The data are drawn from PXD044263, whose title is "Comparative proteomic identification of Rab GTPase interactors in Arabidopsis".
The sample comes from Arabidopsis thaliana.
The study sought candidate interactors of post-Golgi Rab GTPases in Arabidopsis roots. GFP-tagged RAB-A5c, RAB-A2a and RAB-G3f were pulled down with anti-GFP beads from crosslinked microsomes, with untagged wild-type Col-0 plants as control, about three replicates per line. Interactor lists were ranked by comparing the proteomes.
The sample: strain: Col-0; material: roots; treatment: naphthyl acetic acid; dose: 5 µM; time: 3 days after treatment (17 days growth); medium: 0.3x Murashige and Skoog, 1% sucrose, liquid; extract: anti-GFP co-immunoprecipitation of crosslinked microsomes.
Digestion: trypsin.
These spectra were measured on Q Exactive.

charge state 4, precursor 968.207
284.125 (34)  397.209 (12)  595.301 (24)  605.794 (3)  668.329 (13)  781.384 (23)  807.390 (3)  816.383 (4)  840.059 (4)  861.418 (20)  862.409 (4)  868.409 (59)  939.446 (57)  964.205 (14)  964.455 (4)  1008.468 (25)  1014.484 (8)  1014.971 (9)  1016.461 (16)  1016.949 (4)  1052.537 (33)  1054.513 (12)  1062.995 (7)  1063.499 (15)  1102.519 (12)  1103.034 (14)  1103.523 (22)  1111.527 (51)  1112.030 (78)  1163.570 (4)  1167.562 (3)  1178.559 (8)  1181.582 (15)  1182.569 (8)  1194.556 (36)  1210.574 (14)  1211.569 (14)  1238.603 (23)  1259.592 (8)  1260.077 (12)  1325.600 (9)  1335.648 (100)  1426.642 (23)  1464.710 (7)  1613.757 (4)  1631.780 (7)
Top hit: QPIGTSAQSDKDYKEPPPAPLFEPGELASWSFWR + a calcium ion in place of two protons (+37.947 Da) (site open)
Assignment confidence: 0.40
Close rivals: something else [0.60]
Neutral mass: 3868.799 Da
Interpreted peaks:
284.125  PGE internal
397.209  PGEL internal
595.301  y4
605.794  b12-18(2+)
668.329  y11(2+)
781.384  y5
816.383  b15-17(2+)
868.409  y6
939.446  y7
1014.484  y17(2+)
1052.537  y8
1054.513  b20(2+)
1062.995  y18(2+)
1063.499  y18(2+) 13C
1102.519  y19-18(2+)
1111.527  y19(2+)
1112.030  y19(2+) 13C
1163.570  y9-18
1181.582  y9
1210.574  b12-18
1211.569  b12-17
1238.603  y10
1259.592  b23-17(2+)
1335.648  y11
1631.780  b15-17